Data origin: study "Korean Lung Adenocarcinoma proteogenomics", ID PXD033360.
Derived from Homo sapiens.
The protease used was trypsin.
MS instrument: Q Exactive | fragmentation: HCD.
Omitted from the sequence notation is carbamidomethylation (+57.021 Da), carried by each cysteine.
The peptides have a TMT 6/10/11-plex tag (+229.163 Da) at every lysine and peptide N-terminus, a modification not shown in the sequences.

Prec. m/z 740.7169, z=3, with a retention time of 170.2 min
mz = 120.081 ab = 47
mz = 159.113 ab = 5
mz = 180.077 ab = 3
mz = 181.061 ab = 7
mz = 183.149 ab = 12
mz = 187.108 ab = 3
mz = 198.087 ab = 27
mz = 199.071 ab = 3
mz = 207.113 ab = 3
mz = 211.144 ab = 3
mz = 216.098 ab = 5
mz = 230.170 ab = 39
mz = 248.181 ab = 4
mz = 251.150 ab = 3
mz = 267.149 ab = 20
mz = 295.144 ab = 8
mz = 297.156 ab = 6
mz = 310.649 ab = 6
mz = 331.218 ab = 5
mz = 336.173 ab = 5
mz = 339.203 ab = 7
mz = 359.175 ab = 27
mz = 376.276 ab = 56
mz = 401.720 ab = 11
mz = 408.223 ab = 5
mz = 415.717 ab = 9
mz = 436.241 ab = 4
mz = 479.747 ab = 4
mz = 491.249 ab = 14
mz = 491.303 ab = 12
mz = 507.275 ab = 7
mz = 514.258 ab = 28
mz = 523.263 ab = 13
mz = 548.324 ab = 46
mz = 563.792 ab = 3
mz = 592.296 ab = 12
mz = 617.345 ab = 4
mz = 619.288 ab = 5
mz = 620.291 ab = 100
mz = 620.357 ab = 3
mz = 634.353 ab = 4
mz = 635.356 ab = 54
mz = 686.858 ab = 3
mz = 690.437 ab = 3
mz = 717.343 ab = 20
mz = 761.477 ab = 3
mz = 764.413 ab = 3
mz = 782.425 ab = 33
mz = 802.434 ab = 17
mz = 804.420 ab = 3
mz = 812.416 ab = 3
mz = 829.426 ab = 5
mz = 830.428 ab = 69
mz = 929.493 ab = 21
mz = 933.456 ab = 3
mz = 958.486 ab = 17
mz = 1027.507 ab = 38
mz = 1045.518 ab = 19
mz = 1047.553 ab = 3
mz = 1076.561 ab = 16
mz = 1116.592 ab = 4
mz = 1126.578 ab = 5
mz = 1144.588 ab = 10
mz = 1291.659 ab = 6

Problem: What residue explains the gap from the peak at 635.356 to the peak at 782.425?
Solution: With a residue mass of 147.068, phenylalanine (F) matches the gap of 147.069.

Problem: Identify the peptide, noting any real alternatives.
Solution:
1. TCEPIQSVFFFSGDK	99%

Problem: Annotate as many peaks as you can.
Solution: 620.29 = b(3)+, 830.43 = b(5)+, 376.28 = y(1)+, 635.36 = y(4)+, 120.08 = Imm-F, 548.32 = y(3)+, 230.17 = cleaved tag, 1027.51 = b(7)-H2O+, 782.43 = y(5)+, 198.09 = int QS-H2O, 929.49 = y(6)+, 717.34 = b(4)+, 267.15 = int FF-CO, 1045.52 = b(7)+, 802.43 = a(5)+, 958.49 = b(6)+, 1076.56 = y(7)+, 491.25 = b(2)+, 592.30 = a(3)+, 491.30 = y(2)+, 183.15 = int PI-CO, 1144.59 = b(8)+, 295.14 = int FF, 339.20 = int PIQ, 1291.66 = b(9)+, 331.22 = b(1)+, 1126.58 = b(8)-H2O+, 159.11 = int SV-CO, 216.10 = int QS, 617.35 = y(4)-H2O+, 1116.59 = a(8)+, 211.14 = int PI, 187.11 = int SV, 764.41 = y(5)-H2O+, 686.86 = y(10)-H2O++, 812.42 = b(5)-H2O+

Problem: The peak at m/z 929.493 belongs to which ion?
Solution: m/z 929.493 is assigned as y(6)+, that is, the last 6 residues (FFSGDK), charge 1+.

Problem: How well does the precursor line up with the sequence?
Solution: With a calculated m/z of 740.7186, the error comes to -2.2 ppm.

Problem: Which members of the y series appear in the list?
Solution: y1, y2, y3, y4, y5, y6 and y7.

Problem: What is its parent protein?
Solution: Vitronectin (VTN, P04004), residues 429 to 443.